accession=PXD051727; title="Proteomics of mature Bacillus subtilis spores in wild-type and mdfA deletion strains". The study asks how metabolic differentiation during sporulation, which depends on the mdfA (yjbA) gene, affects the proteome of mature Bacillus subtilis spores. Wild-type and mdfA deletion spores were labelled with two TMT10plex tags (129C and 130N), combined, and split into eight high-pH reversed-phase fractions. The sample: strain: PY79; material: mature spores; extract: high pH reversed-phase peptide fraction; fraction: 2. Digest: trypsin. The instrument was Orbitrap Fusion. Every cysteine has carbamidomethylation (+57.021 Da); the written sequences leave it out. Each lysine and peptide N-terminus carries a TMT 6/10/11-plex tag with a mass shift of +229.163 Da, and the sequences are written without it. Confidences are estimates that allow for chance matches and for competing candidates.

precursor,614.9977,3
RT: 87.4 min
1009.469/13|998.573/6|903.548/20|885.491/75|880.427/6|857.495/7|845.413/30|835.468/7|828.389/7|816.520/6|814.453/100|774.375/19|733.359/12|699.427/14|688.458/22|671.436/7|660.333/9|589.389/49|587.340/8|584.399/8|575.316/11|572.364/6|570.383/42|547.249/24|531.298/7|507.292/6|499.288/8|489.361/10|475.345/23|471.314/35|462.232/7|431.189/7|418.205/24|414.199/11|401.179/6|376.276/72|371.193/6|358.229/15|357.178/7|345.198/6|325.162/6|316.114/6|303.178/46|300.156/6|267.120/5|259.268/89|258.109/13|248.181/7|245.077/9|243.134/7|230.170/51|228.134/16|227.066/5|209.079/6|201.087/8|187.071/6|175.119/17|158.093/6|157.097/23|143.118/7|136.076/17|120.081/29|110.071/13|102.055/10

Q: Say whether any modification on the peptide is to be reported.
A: Yes. What should be reported: deamidation on N12.

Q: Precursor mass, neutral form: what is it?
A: It is 1841.971 Da, since (m/z − 1.00728) × 3 gives that value.

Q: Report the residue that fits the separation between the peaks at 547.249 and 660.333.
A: That is a gap of 113.084, so it matches leucine or isoleucine (L/I) (residue mass 113.084).

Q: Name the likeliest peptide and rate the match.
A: QLVEDAIANLEN(+0.98)GAR
ID confidence: high

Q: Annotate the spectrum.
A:
y1: 175.119
y3: 303.178
y4: 418.205
y5: 547.249
y6: 660.333
y7: 774.375
y8: 845.413
b1: 358.229
b2: 471.314
b3: 570.383
b4: 699.427
b5: 814.453
b6: 885.491
b7: 998.573
y1-NH3: 158.093
y4-NH3: 401.179
y8-NH3: 828.389
a6: 857.495
DA internal: 187.071
ED-H2O internal: 227.066
NL internal: 228.134
LE internal: 243.134
ED internal: 245.077
DAI internal: 300.156
EDA internal: 316.114
NLE internal: 357.178
DAIA internal: 371.193
E immonium: 102.055
cleaved tag: 230.170

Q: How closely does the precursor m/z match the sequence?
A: The theoretical value, m/z 614.9968, yields a relative error of +1.4 ppm.

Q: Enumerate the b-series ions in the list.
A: b1, b2, b3, b4, b5, b6 and b7.

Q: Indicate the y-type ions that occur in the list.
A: y1, y3, y4, y5, y6, y7 and y8.

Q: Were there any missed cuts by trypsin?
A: None present.